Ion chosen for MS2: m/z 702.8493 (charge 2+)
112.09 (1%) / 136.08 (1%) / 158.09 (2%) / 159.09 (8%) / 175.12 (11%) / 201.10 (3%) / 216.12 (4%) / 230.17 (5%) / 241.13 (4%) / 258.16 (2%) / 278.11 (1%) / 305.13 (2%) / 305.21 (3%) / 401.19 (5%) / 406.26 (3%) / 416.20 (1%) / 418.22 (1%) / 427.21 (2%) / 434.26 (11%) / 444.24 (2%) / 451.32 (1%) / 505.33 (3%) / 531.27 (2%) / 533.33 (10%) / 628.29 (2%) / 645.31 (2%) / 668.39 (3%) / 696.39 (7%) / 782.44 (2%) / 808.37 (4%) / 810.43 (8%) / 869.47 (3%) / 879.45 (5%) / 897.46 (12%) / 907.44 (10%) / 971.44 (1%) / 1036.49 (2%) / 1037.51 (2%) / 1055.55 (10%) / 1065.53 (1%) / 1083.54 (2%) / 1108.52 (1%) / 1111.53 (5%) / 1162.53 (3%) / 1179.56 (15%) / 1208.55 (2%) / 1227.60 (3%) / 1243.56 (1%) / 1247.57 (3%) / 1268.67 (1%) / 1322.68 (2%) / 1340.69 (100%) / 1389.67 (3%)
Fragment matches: 175.12 (y1), 971.44 (y7), 434.26 (b1), 533.33 (b2), 696.39 (b3), 810.43 (b4), 897.46 (b5), 1083.54 (b6), 158.09 (y1-NH3), 258.16 (y2-CH4SO), 305.13 (y2-NH3), 444.24 (y3-CH4SO), 531.27 (y4-CH4SO), 645.31 (y5-CH4SO), 808.37 (y6-CH4SO), 907.44 (y7-CH4SO), 879.45 (b5-H2O), 1065.53 (b6-H2O), 406.26 (a1), 505.33 (a2), 668.39 (a3), 782.44 (a4), 869.47 (a5), 1055.55 (a6), 112.09 (imm. R-NH3), 136.08 (imm. Y), 159.09 (imm. W), 305.21 (intact tag)
Candidate: (tmtpro)-EVYNSWM(ox)R
Est. probability: 0.99
Modifications: a TMTpro tag on the N-terminus and oxidation on M7
Error: +0.9 ppm
Share of listed intensity explained: 43%
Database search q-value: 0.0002
Protein: Peroxisomal trans-2-enoyl-CoA reductase (Pecr, Q99MZ7)
Location: 141-148
Taxon: Mus musculus
Neutral mass: 1403.684 Da
Order not shown by the fragments: none

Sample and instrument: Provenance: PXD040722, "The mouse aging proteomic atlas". Biological source: Mus musculus. Sample details: strain: C57BL/6J; genotype: wild type; mixed in run: ages 6, 15, 24 and 30 months. Peptides were produced with trypsin as the protease. Spectrometer: Orbitrap Fusion Lumos.